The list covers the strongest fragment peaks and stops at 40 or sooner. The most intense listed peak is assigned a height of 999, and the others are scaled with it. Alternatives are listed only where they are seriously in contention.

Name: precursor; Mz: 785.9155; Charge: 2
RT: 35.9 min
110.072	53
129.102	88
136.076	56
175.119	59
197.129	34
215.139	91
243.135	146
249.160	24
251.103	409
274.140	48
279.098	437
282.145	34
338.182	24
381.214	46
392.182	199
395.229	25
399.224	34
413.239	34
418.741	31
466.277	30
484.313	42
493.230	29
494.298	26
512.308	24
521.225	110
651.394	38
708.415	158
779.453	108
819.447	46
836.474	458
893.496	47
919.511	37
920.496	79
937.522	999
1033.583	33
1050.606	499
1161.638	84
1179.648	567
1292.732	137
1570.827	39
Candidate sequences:
1. DYIEITGAGGKKYR (very strong, 99%)
Chemical formula: C70H111N19O22; Monoisotopic mass: 1569.8151 Da; Error: +0.9 ppm; Explained intensity: 90%; Bonds covered: 11 of 13; Order taken from the database: D1-Y2, G10-K11
Annotated peaks: 937.522 (y9), 1179.648 (y11), 1050.606 (y10), 836.474 (y8), 279.098 (b2), 251.103 (a2), 392.182 (b3), 708.415 (y6), 243.135 (internal IE), 1292.732 (y12), 521.225 (b4), 779.453 (y7), 215.139 (internal IT), 1161.638 (y11-H2O), 920.496 (y9-NH3), 175.119 (y1), 136.076 (immonium Y), 819.447 (y8-NH3), 1570.827 (precursor), 651.394 (y5), 919.511 (y9-H2O), 197.129 (internal IT-H2O), 1033.583 (y10-NH3), 418.741 (y8²⁺), 466.277 (y3), 493.230 (a4), 338.182 (y2)

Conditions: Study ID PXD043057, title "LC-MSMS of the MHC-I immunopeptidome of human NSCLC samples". The sample was sourced from Homo sapiens. The sample: material: lung tumor tissue; clinical group: non-small cell lung carcinoma; extract: MHC class I immunoprecipitation (W6/32), eluted peptides. The peptides under study were measured in the absence of a protease digestion step. The instrument in this experiment was orbitrap.